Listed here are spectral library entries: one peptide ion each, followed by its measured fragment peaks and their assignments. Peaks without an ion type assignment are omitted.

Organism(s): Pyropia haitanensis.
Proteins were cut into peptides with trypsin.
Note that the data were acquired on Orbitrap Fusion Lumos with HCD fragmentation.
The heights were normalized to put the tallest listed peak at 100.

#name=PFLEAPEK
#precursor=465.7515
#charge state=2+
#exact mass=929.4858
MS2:
120.08/14 <imm F>
129.10/12 <y1-H2O>
130.09/9 <y1-NH3>
141.10/2 <int. AP-CO>
147.11/22 <y1>
169.10/3 <int. AP>
199.11/5 <int. PE-CO>
215.14/4 <int. LE-CO>
217.13/100 <a2>
227.10/19 <int. PE>
233.17/8 <int. FL-CO>
243.13/7 <int. LE>
245.13/40 <b2>
258.15/9 <y2-H2O>
261.16/6 <int. FL>
276.16/7 <y2>
298.14/9 <int. EAP>
355.20/7 <y3-H2O>
358.21/7 <b3>
373.21/97 <y3>
390.20/6 <int. FLE>
426.23/5 <y4-H2O>
444.24/43 <y4>
461.24/6 <int. FLEA>
487.25/6 <b4>
555.28/5 <y5-H2O>
558.30/12 <b5>
573.29/21 <y5>
686.37/61 <y6>
833.44/60 <y7>
Confidence: 99%

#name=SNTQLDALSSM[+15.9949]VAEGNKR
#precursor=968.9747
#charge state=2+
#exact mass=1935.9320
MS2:
175.12/22 <y1>
202.08/31 <b2>
230.11/22 <int. TQ>
242.15/8 <int. QL>
285.12/19 <b3-H2O>
303.13/19 <b3>
413.18/22 <b4-H2O>
414.17/12 <b4-NH3>
431.19/18 <b4>
474.28/35 <y4>
544.28/15 <b5>
603.32/15 <y5>
674.36/44 <y6>
712.33/17 <b7-H2O>
713.31/14 <b7-NH3>
773.43/18 <y7>
809.40/9 <y15-NH3^2>
856.46/12 <y8-CH4SO>
936.98/36 <precursor-CH4SO^2>
943.50/33 <y9-CH4SO>
1007.51/25 <y9>
1030.53/96 <y10-CH4SO>
1094.53/100 <y10>
1143.62/49 <y11-CH4SO>
1207.61/42 <y11>
1278.65/42 <y12>
1329.68/83 <y13-CH4SO>
1393.68/68 <y13>
1442.76/51 <y14-CH4SO>
1506.77/41 <y14>
Confidence: 99%